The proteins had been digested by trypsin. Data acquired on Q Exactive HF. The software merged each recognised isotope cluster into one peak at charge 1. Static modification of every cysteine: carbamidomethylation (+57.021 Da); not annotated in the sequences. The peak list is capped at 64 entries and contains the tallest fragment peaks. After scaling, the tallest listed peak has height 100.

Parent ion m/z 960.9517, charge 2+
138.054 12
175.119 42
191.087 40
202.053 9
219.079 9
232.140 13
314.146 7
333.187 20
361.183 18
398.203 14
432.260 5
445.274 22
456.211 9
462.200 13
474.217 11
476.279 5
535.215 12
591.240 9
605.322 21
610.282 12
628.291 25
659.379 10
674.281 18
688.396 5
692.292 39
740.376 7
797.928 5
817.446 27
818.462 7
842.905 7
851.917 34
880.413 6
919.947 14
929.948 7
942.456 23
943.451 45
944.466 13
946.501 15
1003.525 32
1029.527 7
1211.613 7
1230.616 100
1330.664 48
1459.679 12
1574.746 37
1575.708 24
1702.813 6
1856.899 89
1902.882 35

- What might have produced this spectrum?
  {"AM[Oxidation]KDETPEGEGTGAVVTGR": "99%"}

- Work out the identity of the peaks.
  y1 at 175.119, a2 at 191.087, b2 at 219.079, y2 at 232.140, y3 at 333.187, b4-CH4SO at 398.203, y4 at 432.260, b4 at 462.200, int KDET at 474.217, b5 at 591.240, b6-CH4SO at 628.291, y7 at 659.379, b6-H2O at 674.281, b6 at 692.292, y9 at 817.446, y17-H2O++ at 842.905, y17++ at 851.917, y10 at 946.501, y11 at 1003.525, y13-H2O at 1211.613, y14 at 1330.664, y15 at 1459.679, y16 at 1574.746, y17 at 1702.813

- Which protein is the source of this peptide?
  Sec-independent protein translocase protein TatA (tatA, A0ABY3Z2S7), residues 47 to 65.

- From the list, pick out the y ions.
  y1, y2, y3, y4, y7, y9, y10, y11, y14, y15, y16 and y17.